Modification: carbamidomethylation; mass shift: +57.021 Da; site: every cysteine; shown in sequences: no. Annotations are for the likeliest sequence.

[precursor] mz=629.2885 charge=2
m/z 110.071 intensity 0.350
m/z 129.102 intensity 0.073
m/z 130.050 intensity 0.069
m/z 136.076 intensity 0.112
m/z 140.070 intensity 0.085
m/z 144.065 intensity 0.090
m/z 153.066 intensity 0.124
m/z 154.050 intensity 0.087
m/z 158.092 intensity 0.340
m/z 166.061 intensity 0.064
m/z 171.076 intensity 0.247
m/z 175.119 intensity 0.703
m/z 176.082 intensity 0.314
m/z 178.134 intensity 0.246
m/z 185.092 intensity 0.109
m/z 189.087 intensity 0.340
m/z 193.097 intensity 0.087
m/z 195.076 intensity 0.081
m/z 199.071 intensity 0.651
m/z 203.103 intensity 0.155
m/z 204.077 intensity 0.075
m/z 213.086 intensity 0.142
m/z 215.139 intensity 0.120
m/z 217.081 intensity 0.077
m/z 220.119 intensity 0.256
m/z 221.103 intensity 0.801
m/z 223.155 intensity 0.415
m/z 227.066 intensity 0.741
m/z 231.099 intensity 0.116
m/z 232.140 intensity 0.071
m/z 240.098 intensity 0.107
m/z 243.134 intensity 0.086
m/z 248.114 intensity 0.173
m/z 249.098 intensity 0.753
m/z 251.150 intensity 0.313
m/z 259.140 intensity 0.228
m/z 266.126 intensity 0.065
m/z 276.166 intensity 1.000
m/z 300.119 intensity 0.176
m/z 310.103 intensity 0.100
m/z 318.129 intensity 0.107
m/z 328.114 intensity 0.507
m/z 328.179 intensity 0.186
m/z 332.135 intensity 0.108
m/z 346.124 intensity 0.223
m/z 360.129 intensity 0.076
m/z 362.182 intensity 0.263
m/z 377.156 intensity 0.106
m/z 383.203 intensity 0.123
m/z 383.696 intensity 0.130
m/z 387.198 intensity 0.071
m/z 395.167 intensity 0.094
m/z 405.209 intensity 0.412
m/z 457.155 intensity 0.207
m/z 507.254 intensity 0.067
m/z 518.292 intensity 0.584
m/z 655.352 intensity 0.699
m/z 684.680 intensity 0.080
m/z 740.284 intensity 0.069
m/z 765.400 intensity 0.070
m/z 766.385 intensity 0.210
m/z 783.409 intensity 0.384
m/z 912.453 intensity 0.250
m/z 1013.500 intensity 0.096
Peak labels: 175.119 y1+; 276.166 y2+; 405.209 y3+; 518.292 y4+; 655.352 y5+; 328.179 y5++; 783.409 y6+; 912.453 y7+; 1013.500 y8+; 507.254 y8++; 130.050 b1+; 346.124 b3+; 740.284 b6+; 158.092 y1-NH3+; 259.140 y2-NH3+; 387.198 y3-H2O+; 765.400 y6-H2O+; 766.385 y6-NH3+; 383.203 y6-H2O++; 383.696 y6-NH3++; 227.066 b2-H2O+; 328.114 b3-H2O+; 457.155 b4-H2O+; 217.081 a2+; 318.129 a3+; 203.103 internal-TE-CO; 213.086 internal-TE-H2O; 215.139 internal-LE-CO; 223.155 internal-HL-CO; 231.099 internal-TE; 243.134 internal-LE; 251.150 internal-HL; 266.126 internal-QH; 377.156 internal-EQH-H2O; 395.167 internal-EQH; 110.071 imm H
Top candidate: [+42.0106]-SDTEQHLETR - firm, 99%
Theoretical neutral mass: 1256.5633 Da; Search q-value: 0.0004; Protein: Uncharacterized protein (MGAL_10B087404, A0A8B6FSV1); Species: Mytilus galloprovincialis; Neutral mass: 1256.562 Da; Order not shown by the fragments: none

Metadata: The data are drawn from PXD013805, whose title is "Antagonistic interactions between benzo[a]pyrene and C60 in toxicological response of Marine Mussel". The sample is from Mytilus galloprovincialis. Digestion enzyme: trypsin. Instrument: LTQ Orbitrap Velos.